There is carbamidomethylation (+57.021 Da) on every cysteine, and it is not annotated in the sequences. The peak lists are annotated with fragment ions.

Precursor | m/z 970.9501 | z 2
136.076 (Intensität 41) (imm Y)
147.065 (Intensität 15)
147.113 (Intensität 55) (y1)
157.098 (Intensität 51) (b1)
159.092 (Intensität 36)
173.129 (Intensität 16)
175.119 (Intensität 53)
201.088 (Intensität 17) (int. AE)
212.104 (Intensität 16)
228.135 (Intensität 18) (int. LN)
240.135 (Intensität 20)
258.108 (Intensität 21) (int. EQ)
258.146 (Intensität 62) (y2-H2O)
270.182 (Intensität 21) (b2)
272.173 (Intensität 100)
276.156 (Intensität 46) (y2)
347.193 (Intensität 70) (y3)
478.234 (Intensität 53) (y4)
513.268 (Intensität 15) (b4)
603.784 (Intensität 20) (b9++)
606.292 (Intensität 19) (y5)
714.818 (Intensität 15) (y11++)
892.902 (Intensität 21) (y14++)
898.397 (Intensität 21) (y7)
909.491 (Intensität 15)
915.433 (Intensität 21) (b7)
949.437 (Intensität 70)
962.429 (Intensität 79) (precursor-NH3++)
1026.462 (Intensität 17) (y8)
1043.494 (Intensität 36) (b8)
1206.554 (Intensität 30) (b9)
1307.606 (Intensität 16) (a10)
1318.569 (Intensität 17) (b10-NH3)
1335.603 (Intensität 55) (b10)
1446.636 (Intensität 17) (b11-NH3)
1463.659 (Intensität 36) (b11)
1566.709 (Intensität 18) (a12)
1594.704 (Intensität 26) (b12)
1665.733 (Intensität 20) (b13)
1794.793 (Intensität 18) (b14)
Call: (carb)-ILNEMRDQYEQMAEK (90%)
Matched intensity: 74%
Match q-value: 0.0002
Taxon: Homo sapiens
Residues whose order the peaks leave open: N3-E4, M5-D7

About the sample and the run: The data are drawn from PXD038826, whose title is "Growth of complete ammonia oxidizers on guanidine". Organism: Candidatus Nitrospira inopinata. Cells lysed in urea/thiourea, reduced with DTT, alkylated with iodoacetamide, trypsin digested, desalted on C18 ZipTips; nanoLC-MS on Q Exactive HF, Orbitrap MS 350-1550 m/z at 120,000 resolution. The proteins had been digested by trypsin. Fragmentation: HCD; instrument: Q Exactive HF.